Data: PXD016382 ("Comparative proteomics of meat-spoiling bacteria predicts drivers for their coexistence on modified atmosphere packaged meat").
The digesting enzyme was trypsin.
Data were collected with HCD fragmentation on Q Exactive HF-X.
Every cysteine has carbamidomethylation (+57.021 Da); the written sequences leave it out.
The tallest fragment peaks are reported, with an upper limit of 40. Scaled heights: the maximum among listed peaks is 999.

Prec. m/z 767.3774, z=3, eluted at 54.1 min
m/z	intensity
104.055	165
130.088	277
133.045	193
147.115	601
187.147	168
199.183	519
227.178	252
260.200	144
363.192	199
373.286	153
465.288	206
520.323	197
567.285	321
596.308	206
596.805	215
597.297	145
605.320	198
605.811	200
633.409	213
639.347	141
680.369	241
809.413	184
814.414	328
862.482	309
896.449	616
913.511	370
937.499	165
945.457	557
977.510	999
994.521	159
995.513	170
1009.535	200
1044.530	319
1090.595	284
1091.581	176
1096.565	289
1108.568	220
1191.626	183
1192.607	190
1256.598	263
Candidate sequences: {"IRGEVSN(+0.98)GMVCSLSELGFSEK": "90%"}
Modifications: deamidation on N7 | Theoretical neutral mass: 2299.0824 Da | Error: +12.1 ppm | Explained intensity: 43% | Bond coverage: 11 of 20 | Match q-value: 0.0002 | Source protein: Phenylalanine--tRNA ligase beta subunit (pheT, A0AAW8RFV6) | Taxon: Carnobacterium divergens
Assignments:
104.055	165	imm(M)
130.088	277	y1-NH3
133.045	193	imm(C(cam))
147.115	601	y1
187.147	168	n/a
199.183	519	n/a
227.178	252	n/a
260.200	144	n/a
363.192	199	y3
373.286	153	n/a
465.288	206	n/a
520.323	197	n/a
567.285	321	y5
596.308	206	n/a
596.805	215	n/a
597.297	145	n/a
605.320	198	n/a
605.811	200	n/a
633.409	213	n/a
639.347	141	n/a
680.369	241	y6
809.413	184	y7
814.414	328	b8
862.482	309	n/a
896.449	616	y8
913.511	370	n/a
937.499	165	n/a
945.457	557	b9
977.510	999	n/a
994.521	159	n/a
995.513	170	n/a
1009.535	200	y9
1044.530	319	b10
1090.595	284	n/a
1091.581	176	n/a
1096.565	289	y10
1108.568	220	n/a
1191.626	183	n/a
1192.607	190	n/a
1256.598	263	y11